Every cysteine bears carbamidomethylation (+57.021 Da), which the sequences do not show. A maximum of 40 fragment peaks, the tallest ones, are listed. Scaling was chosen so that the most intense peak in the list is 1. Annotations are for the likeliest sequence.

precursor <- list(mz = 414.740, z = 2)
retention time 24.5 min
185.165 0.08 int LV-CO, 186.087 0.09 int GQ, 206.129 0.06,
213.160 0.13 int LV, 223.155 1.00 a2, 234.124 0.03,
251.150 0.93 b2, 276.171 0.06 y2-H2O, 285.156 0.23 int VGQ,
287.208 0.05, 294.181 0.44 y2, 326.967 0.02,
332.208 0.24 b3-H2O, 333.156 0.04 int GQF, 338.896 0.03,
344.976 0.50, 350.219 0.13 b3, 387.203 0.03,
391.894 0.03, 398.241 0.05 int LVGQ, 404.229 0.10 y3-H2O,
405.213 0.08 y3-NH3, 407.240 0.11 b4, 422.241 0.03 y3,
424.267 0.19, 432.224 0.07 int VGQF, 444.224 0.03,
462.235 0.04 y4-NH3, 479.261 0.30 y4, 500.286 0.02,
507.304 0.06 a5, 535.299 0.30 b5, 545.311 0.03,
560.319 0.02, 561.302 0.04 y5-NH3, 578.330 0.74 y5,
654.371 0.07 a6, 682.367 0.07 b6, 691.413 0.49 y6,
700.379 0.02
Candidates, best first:
1. HLVGQFK | 99%
Theoretical neutral mass: 827.4654 Da
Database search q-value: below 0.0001
Protein match: Iron-sulfur cluster biogenesis chaperone, mitochondrial (CTHT_0033740, G0S5V3)
Location: 273-279
Protein's organism: Chaetomium thermophilum
Precursor neutral mass: 827.465 Da
Order taken from the database: none

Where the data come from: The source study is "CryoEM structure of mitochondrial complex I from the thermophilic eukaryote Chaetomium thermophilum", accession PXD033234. Sample source (organism): Thermochaetoides thermophila. Recorded for this sample: material: purified mitochondrial complex I. The protease used was trypsin. Note that the data were acquired on Orbitrap Fusion Lumos with HCD fragmentation.